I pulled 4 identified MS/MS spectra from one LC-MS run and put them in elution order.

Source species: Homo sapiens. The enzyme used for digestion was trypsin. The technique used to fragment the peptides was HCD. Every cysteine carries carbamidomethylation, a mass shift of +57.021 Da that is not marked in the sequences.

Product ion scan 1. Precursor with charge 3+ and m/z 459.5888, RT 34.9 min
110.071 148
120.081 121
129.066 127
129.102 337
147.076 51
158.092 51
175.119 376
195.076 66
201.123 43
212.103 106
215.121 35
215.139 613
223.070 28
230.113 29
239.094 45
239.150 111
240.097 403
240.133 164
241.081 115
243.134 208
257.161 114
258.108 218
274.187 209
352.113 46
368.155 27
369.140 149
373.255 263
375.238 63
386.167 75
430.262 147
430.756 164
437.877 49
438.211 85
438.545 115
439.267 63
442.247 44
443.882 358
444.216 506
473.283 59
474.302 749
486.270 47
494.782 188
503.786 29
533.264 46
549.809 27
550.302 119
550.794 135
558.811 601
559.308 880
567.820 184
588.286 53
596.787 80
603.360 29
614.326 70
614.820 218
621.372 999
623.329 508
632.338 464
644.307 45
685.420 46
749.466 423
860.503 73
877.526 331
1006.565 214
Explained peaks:
mz,ion
175.119,y1
274.187,y2
373.255,y3
474.302,y4
621.372,y5
749.466,y6
375.238,y6^2
877.526,y7
439.267,y7^2
1006.565,y8
503.786,y8^2
567.820,y9^2
632.338,y10^2
243.134,b2
158.092,y1-NH3
257.161,y2-NH3
603.360,y5-H2O
860.503,y7-NH3
430.262,y7-H2O^2
430.756,y7-NH3^2
494.782,y8-H2O^2
558.811,y9-H2O^2
559.308,y9-NH3^2
623.329,y10-H2O^2
215.139,a2
201.123,int(TV)
230.113,int(EQ-CO)
240.097,int(EQ-H2O)
258.108,int(EQ)
368.155,int(QEQ-H2O)
386.167,int(QEQ)
120.081,imm. F
Candidates:
#1 IEQEQKFTVVR | near certain, 99%

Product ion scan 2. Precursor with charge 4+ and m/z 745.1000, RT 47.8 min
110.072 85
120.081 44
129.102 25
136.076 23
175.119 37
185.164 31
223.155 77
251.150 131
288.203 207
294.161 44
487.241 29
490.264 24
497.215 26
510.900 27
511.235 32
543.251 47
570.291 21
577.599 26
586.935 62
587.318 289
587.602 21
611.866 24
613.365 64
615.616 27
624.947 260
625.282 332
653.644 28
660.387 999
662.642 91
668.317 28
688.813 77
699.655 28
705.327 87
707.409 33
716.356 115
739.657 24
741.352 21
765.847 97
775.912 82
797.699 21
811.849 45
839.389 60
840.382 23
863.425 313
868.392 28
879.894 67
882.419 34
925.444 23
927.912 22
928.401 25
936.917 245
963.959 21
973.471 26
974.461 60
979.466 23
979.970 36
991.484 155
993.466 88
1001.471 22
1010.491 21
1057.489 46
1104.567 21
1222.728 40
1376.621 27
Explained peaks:
mz,ion
175.119,y1
288.203,y2
490.264,y4
587.318,y5
294.161,y5^2
716.356,y6
863.425,y7
991.484,y8
1104.567,y9
251.150,b2
839.389,b8
1376.621,b12
688.813,b12^2
765.847,b14^2
510.900,b14^3
543.251,b15^3
879.894,b16^2
586.935,b16^3
936.917,b17^2
624.947,b17^3
993.466,b18^2
662.642,b18^3
1057.489,b19^2
705.327,b19^3
570.291,y5-NH3
973.471,y8-H2O
974.461,y8-NH3
487.241,y8-H2O^2
927.912,b17-H2O^2
928.401,b17-NH3^2
223.155,a2
497.215,int(PGPMN)
110.072,imm. H
120.081,imm. F
511.235,b14^3 iso1
625.282,b17^3 iso1
Candidates:
#1 HLGTSEVDHERDPGPMNIQFEPSDLR with an M+1 precursor | very likely, 90%

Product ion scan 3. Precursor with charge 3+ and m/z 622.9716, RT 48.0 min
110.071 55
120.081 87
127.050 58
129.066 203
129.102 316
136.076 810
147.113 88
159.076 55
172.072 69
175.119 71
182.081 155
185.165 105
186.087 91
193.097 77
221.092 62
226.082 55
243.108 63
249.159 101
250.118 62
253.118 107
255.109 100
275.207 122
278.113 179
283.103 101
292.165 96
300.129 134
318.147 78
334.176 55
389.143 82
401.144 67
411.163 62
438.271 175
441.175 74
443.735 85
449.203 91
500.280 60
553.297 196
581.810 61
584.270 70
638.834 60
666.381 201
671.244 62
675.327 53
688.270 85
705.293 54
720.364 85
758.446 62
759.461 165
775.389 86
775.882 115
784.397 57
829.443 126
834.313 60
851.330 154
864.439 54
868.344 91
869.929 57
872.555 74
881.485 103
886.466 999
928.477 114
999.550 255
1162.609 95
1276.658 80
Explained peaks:
mz,ion
147.113,y1
275.207,y2
438.271,y3
553.297,y4
666.381,y5
829.443,y6
886.466,y7
443.735,y7^2
999.550,y8
500.280,y8^2
1162.609,y9
581.810,y9^2
1276.658,y10
638.834,y10^2
720.364,y11^2
784.397,y12^2
869.929,y14^2
129.066,b2
186.087,b3
300.129,b4
705.293,b7
129.102,y1-H2O
775.389,y12-H2O^2
775.882,y12-NH3^2
283.103,b4-NH3
411.163,b5-NH3
688.270,b7-NH3
851.330,b8-NH3
172.072,int(GN)
193.097,int(GY-CO)
221.092,int(GY)
243.108,int(NQ)
250.118,int(YN-CO)
278.113,int(YN)
292.165,int(YK)
334.176,int(YIG)
441.175,int(YNY)
449.203,int(GYLD)
136.076,imm. Y
Candidates:
#1 GAGNQYNYIGYLDYKK | near certain, 99%

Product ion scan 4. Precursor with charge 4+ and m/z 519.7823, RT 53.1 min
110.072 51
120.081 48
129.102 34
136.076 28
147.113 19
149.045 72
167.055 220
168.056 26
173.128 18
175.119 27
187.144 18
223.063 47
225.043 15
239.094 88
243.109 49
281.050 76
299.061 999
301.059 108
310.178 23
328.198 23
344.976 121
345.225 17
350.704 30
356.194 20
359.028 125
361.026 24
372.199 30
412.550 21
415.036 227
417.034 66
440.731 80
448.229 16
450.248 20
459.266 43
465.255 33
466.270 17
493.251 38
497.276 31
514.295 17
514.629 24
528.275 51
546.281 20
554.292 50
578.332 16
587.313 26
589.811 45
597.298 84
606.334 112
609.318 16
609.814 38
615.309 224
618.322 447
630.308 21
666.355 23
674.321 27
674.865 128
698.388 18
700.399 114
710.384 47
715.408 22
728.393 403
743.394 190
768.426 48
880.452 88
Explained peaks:
mz,ion
175.119,y1
345.225,y3
459.266,y4
606.334,y5
743.394,y6
372.199,y6^2
880.452,y7
440.731,y7^2
497.276,y8^2
554.292,y9^2
589.811,y10^2
618.322,y11^2
412.550,y11^3
674.865,y12^2
450.248,y12^3
528.275,b4
615.309,b5
728.393,b6
328.198,y3-NH3
609.814,y11-NH3^2
666.355,y12-NH3^2
597.298,b5-H2O
710.384,b6-H2O
587.313,a5
700.399,a6
243.109,int(GAN)
356.194,int(IGAN)
110.072,imm. H
120.081,imm. F
Candidates:
#1 ERIESLIGANLHHFNLGR | near certain, 99%